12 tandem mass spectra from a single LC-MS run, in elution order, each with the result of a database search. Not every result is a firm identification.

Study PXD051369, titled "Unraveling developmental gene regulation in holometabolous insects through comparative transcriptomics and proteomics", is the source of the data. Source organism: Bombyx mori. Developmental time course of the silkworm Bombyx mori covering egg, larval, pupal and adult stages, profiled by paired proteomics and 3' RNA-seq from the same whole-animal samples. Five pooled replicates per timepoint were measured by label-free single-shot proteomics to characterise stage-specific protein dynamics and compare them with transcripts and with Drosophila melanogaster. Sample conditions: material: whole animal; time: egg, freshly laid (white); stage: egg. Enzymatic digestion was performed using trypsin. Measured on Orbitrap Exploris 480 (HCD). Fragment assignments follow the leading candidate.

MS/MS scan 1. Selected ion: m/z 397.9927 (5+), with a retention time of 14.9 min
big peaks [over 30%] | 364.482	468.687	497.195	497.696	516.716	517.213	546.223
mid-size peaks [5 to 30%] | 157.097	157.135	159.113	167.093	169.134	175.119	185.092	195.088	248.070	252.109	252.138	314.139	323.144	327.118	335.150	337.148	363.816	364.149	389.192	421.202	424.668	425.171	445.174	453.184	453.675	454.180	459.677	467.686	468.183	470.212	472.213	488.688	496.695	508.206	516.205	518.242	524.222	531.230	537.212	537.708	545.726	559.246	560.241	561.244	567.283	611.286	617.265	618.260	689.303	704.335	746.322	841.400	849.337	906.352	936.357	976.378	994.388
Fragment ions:
y9++: 518.242
y7: 841.400
y7++: 421.202
y6: 704.335
y5: 567.283
y11++: 611.286
a2: 157.135
Best hit: IANHNSQSVGHHHTSTMK (probable, 90%)
Monoisotopic mass: 1984.9286 Da; Bonds covered: 5 of 17; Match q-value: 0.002; Organism: Bombyx mori

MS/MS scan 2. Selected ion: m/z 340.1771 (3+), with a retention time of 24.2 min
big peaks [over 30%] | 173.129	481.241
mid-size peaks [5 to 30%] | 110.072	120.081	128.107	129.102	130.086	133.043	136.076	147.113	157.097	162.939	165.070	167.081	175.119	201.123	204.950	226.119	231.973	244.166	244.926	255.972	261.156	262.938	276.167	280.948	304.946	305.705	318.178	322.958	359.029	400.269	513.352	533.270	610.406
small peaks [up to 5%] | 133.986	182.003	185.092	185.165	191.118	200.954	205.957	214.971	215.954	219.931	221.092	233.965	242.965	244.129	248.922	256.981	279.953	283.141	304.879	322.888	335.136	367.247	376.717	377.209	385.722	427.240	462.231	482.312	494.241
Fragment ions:
y1-H2O: 129.102
y5: 610.406
y1: 147.113
y5++: 305.705
y1-NH3: 130.086
y4: 513.352
imm C(cam): 133.043
y3: 400.269
y2: 244.166
y6-NH3++: 377.209
b2-CH4SO: 185.092
y6++: 385.722
Best hit: TM(+15.99)C(+57.02)PIRPK (probable, 90%)
Monoisotopic mass: 1017.5100 Da; Bonds covered: 6 of 7; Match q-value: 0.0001; Organism: Bombyx mori

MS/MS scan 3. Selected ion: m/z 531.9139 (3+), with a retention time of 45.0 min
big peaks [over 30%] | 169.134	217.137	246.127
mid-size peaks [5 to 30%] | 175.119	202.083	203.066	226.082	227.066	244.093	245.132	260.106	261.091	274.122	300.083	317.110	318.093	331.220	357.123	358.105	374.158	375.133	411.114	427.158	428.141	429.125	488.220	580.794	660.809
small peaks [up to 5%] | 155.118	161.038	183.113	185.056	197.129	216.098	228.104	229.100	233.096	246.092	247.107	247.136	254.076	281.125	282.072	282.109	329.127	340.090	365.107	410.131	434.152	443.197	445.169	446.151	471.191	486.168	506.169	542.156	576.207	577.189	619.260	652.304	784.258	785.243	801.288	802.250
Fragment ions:
a2: 246.127
y11++: 580.794
y12++: 660.809
y1: 175.119
b2: 274.122
y2: 331.220
b3: 434.152
Best hit: C(+57.02)LC(+57.02)PAGYSAAPDRR (probable, 90%)
Monoisotopic mass: 1592.7188 Da; Bonds covered: 4 of 13; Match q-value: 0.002

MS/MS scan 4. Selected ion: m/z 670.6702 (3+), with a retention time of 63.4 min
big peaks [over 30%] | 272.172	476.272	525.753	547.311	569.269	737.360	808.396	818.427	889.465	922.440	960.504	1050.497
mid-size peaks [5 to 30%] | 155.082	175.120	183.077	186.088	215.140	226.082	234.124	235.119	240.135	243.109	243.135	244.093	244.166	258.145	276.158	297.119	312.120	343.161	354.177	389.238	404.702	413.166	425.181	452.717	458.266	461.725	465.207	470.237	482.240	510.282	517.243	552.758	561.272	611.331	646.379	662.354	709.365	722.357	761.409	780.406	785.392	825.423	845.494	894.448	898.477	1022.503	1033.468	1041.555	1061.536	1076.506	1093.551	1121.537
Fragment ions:
y9: 889.465
y8: 818.427
b8: 808.396
b9: 922.440
b5: 569.269
b7: 737.360
b10++: 525.753
y10: 960.504
y5: 547.311
y4: 476.272
b10: 1050.497
y6: 646.379
AN internal: 186.088
b11++: 561.272
b9++: 461.725
AGD internal: 244.093
y7: 761.409
a8: 780.406
b2: 183.077
y2: 276.158
NQ internal: 243.109
PAAN internal: 354.177
a2: 155.082
y2-H2O: 258.145
a10: 1022.503
b11: 1121.537
LE-CO internal: 215.140
y3: 389.238
y4-H2O: 458.266
b9-H2O++: 452.717
b8++: 404.702
b11-NH3++: 552.758
LE internal: 243.135
b3: 312.120
a7: 709.365
AGDV internal: 343.161
PAA internal: 240.135
b4: 413.166
b10-NH3: 1033.468
a9: 894.448
PAANQ internal: 482.240
b10-NH3++: 517.243
Best hit: (-17.03)-QAETRPAANQAAGDVASLEK (confident, 99%)
Monoisotopic mass: 2008.9814 Da; Bonds covered: 16 of 19; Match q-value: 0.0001

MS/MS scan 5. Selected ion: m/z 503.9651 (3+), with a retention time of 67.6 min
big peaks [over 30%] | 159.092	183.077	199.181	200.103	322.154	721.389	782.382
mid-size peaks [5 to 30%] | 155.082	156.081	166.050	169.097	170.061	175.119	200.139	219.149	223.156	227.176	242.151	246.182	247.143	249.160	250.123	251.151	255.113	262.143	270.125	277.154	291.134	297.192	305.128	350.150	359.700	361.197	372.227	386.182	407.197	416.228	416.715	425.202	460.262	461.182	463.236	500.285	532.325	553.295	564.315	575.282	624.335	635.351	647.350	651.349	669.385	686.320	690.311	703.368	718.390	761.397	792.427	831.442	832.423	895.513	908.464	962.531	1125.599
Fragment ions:
y4: 532.325
b5-H2O: 460.262
y1: 175.119
y5: 669.385
Best hit: VGHALHLLHPIFR (probable, 90%)
Monoisotopic mass: 1508.8728 Da; Bonds covered: 3 of 12; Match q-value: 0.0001

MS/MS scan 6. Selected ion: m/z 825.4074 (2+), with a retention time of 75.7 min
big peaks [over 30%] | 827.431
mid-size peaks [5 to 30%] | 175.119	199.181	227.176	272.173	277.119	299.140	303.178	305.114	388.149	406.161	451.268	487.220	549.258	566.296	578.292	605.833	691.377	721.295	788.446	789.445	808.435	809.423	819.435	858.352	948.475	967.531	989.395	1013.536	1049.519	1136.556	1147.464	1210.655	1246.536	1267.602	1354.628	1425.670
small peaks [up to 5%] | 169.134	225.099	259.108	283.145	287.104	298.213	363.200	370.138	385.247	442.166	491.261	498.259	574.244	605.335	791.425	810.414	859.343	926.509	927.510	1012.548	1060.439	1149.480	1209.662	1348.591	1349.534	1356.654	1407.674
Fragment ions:
y1: 175.119
y7: 788.446
y6: 691.377
a2: 299.140
y9: 1012.548
b3: 442.166
y9-NH3++: 498.259
Best hit: YYDPVSHPAFLQGR (likely, 65%)

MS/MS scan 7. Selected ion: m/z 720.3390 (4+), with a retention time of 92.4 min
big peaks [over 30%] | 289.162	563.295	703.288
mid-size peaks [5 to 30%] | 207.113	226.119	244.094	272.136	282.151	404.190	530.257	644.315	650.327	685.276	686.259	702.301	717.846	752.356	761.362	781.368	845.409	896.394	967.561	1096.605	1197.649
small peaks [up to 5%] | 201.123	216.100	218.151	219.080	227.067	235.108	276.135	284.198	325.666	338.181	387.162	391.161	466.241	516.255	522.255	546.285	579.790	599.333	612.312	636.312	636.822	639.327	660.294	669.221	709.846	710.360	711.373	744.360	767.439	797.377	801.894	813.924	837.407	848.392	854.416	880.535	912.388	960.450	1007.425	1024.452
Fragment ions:
y4: 563.295
y5: 650.327
y7: 896.394
y6: 781.368
y4++: 282.151
b16-H2O++: 845.409
b14-H2O++: 752.356
b12++: 644.315
b13++: 717.846
b10++: 530.257
b14++: 761.362
y8: 1024.452
y8-NH3: 1007.425
b7: 710.360
b15-H2O++: 801.894
b16++: 854.416
y2: 338.181
y3: 466.241
b11++: 579.790
b3: 284.198
FQD internal: 391.161
y5++: 325.666
b6: 639.327
Best hit: AIVM(+15.99)AHAPDHVEFSVSFQDMSPQYR (confident, 99%)
Monoisotopic mass: 2877.3214 Da; Bonds covered: 16 of 24; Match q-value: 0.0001

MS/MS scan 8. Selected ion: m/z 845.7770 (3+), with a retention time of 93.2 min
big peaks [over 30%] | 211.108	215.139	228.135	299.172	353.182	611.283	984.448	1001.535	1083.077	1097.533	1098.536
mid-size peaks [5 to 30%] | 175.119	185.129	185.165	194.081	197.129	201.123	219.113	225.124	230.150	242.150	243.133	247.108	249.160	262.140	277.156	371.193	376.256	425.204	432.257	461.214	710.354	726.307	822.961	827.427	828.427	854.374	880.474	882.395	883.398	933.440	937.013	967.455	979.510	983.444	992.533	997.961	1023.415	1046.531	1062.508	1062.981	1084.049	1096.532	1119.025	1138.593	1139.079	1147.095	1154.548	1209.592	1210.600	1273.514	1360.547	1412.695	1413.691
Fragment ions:
a2: 215.139
b3-H2O: 353.182
y17++: 1001.535
y16++: 937.013
b2: 243.133
y15++: 880.474
y14++: 822.961
b2-H2O: 225.124
b3: 371.193
y19-NH3++: 1138.593
y3: 376.256
y19++: 1147.095
y17-H2O++: 992.533
Best hit: ELQYEIDDRPQINLEGFVTKK (probable, 90%)
Monoisotopic mass: 2534.3017 Da; Bonds covered: 7 of 20; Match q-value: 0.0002
Probably mixed in: VQALEEANNDLENKIQDWYDK [z=3] - b2 228.135, y2 262.140, b3 299.172, y3 425.204, y4 611.283, y5 726.307, y6 854.374, y7 967.455, y9 1209.592

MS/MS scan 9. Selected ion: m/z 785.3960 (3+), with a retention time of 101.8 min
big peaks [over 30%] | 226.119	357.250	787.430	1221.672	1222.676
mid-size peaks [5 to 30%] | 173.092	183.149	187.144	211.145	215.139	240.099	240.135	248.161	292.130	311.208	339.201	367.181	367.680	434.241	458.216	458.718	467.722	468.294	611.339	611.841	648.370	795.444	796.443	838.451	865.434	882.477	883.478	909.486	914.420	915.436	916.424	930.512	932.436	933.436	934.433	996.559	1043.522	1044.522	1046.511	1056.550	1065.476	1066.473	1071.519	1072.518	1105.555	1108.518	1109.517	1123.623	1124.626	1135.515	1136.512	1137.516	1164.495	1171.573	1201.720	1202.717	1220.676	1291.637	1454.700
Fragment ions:
y3: 357.250
y7: 882.477
y11: 1220.676
b8: 932.436
b14-H2O: 1454.700
y6: 795.444
y5: 648.370
b8-H2O: 914.420
y10: 1123.623
b8-NH3++ M+1: 458.718
b8-NH3++: 458.216
Best hit: MRDM(+15.99)PIATMAPGALSFYQPLK (possible, 60%); alternatively M(+15.99)RDMPIATMAPGALSFYQPLK (unlikely, 30%)
Same sequence; the site is what is uncertain.

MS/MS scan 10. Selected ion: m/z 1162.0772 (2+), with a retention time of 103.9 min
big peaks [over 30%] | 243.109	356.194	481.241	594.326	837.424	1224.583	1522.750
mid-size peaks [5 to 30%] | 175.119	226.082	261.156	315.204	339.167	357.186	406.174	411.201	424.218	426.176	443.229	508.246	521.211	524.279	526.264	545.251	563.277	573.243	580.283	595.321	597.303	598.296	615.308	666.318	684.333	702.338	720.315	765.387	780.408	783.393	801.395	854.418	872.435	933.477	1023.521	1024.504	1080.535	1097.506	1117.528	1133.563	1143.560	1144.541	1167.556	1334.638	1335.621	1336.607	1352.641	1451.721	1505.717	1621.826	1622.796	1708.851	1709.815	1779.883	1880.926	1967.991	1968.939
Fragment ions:
b2: 243.109
y14: 1522.750
y4: 481.241
y11: 1224.583
b3: 356.194
y7: 837.424
y5: 594.326
y12-NH3: 1335.621
y16: 1708.851
y13: 1451.721
y12: 1352.641
y9: 1080.535
b2-NH3: 226.082
y6: 780.408
y2: 261.156
y15: 1621.826
y19: 1967.991
b6-H2O: 597.303
y10: 1167.556
y17: 1779.883
y18: 1880.926
b3-NH3: 339.167
b5-H2O: 526.264
y3: 424.218
y8: 1023.521
b9: 872.435
b4: 443.229
b7-H2O: 684.333
b6: 615.308
b8-H2O: 783.393
y12-H2O: 1334.638
b7: 702.338
y14-NH3: 1505.717
b8: 801.395
Best hit: NQLSTASVAVQGSGWGWLGYNK (confident, 99%)
Monoisotopic mass: 2322.1393 Da; Bonds covered: 19 of 21; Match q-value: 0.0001

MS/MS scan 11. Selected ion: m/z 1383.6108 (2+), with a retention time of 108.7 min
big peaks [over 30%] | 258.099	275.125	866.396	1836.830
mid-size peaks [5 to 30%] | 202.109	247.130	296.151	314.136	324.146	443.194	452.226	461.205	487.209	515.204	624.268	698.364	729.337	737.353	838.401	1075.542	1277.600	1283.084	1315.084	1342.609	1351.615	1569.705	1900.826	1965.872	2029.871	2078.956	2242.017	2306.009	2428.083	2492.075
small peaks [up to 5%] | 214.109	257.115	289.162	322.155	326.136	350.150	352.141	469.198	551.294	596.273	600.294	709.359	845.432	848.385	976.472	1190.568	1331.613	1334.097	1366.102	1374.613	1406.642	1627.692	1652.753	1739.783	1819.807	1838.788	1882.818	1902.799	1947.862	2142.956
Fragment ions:
b2: 275.125
y15-CH4SO: 1836.830
b6: 866.396
y15: 1900.826
b3: 461.205
b3-H2O: 443.194
y19-CH4SO: 2428.083
prec-CH4SO++: 1351.615
y8: 1075.542
y18-CH4SO: 2242.017
a2: 247.130
HW internal: 324.146
EPS internal: 314.136
b5: 737.353
b4: 624.268
y16-CH4SO: 1965.872
y17-CH4SO: 2078.956
y18: 2306.009
y10: 1277.600
y3: 452.226
y16: 2029.871
HWY internal: 487.209
a6: 838.401
HW-CO internal: 296.151
y5: 698.364
y20++: 1315.084
y20-CH4SO++: 1283.084
y12: 1569.705
y17: 2142.956
HWYL internal: 600.294
y4: 551.294
y6: 845.432
a5: 709.359
y7: 976.472
prec-H2O++: 1374.613
WY internal: 350.150
a4: 596.273
b6-H2O: 848.385
y11: 1406.642
y2: 289.162
b13-CH4SO: 1627.692
WY-CO internal: 322.155
y9: 1190.568
y14-CH4SO: 1739.783
y15-H2O: 1882.818
b2-H2O: 257.115
y13-CH4SO: 1652.753
Best hit: HHWYLEPSM(+15.99)YESDVMFFVYNR (confident, 99%)
Monoisotopic mass: 2765.2043 Da; Bonds covered: 17 of 20; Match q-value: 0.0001

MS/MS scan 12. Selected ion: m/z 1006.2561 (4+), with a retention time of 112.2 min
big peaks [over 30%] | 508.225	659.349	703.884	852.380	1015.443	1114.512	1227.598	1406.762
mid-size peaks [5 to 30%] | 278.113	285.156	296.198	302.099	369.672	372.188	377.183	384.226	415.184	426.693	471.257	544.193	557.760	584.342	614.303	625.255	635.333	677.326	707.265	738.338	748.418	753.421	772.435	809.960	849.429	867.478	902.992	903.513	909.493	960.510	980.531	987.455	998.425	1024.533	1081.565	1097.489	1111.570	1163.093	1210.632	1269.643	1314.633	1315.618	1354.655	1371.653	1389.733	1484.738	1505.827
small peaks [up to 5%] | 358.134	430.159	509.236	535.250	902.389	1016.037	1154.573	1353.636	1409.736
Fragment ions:
y14: 1406.762
y7: 659.349
b8++: 508.225
b9: 1114.512
b8: 1015.443
y14++: 703.884
b7: 852.380
b10: 1227.598
b9++: 557.760
y9: 909.493
y15: 1505.827
y11: 1111.570
y8: 772.435
y22++: 1163.093
b12: 1371.653
b6: 738.338
y10: 980.531
b10++: 614.303
b15++: 849.429
y12: 1210.632
b7++: 426.693
b12-H2O++: 677.326
SGIN internal: 372.188
y19++: 960.510
y21++: 1081.565
y15++: 753.421
b5: 625.255
y24++: 1269.643
DAD internal: 302.099
DADI internal: 415.184
b13: 1484.738
b11: 1314.633
y18++: 902.992
GIN internal: 285.156
NY internal: 278.113
b8-NH3: 998.425
b6++: 369.672
b9-NH3: 1097.489
PVVMAH internal: 635.333
NYV internal: 377.183
GINV internal: 384.226
y14-NH3: 1389.733
y17++: 867.478
y20++: 1024.533
VPV internal: 296.198
y16++: 809.960
a8: 987.455
b12-H2O: 1353.636
QDAD internal: 430.159
NQD internal: 358.134
y22-NH3++: 1154.573
Best hit: HVC(+57.02)NNLNYVISGINVYNQDADIVPVVMAHLPAGTSAR (confident, 99%)
Monoisotopic mass: 4020.9938 Da; Bonds covered: 24 of 36; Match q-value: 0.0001; Organism: Bombyx mori